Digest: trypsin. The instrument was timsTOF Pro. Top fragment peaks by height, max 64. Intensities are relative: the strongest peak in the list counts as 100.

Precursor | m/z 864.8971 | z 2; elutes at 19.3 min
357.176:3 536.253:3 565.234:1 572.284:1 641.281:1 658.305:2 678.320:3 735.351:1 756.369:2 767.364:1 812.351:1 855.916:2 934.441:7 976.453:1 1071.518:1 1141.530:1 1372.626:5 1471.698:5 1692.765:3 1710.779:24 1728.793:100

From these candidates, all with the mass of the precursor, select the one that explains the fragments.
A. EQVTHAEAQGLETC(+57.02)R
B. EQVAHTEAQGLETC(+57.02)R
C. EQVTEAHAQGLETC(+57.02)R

Answer: C
How many b and y ions match? 7 for A, 7 for B and 9 for C.

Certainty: 99%
Identified fragments: 565.234 [y4], 678.320 [y5], 735.351 [y6], 934.441 [y8], 536.253 [y9^2], 1372.626 [y12], 1471.698 [y13], 357.176 [b3], 658.305 [b6], 641.281 [b6-17], 976.453 [b9-18], 1728.793 [precursor]